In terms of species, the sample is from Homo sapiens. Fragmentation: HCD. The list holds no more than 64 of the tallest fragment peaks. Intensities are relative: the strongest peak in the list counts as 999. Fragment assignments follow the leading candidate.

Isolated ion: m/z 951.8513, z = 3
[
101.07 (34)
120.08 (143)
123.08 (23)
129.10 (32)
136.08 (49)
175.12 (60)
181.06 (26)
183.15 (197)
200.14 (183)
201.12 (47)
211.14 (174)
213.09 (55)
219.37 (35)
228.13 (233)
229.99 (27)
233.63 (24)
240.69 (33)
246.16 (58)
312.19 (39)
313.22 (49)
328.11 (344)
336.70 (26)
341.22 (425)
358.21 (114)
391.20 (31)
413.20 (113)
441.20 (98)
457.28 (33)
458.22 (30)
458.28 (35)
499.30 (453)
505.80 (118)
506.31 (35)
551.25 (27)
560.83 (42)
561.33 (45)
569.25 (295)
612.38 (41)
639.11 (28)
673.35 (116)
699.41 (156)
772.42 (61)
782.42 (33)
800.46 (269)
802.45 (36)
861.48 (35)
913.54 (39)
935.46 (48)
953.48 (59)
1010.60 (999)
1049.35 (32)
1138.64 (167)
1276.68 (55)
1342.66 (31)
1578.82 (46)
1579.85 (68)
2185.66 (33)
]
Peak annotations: 175.12 y1 +R; 246.16 y2 +A; 499.30 y5 +PGV; 612.38 y6 +L; 699.41 y7 +S; 800.46 y8 +T; 913.54 y9 +I; 457.28 y9++; 1010.60 y10 +P; 505.80 y10++; 1138.64 y11 +Q; 1578.82 y15; 228.13 b2 +NL; 341.22 b3 +I; 861.48 b7; 560.83 y11-H2O++; 561.33 y11-NH3++; 200.14 a2; 313.22 a3; 183.15 int PI-CO; 201.12 int VT; 211.14 int PI; 213.09 int PD; 312.19 int PIT; 328.11 int PDD; 358.21 int PIF; 413.20 int TDVP; 441.20 int PDDI; 569.25 int PDDIQ; 101.07 immonium Q; 120.08 immonium F; 136.08 immonium Y
Potential peptides:
#1 NLIYPIFVTDVPDDIQPITSLPGVAR: 0.99
Mods: none
Monoisotopic mass: 2852.5324 Da
Precursor mass error: -0.1 ppm
Matched intensity: 84%
Protein match: Delta-aminolevulinic acid dehydratase (ALAD, P13716)
Position in protein: 30-55
Precursor neutral mass: 2852.532 Da
Residues the ladder does not order: N1-L2, Y4-F7, V8-V11, P12-I15, P22-V24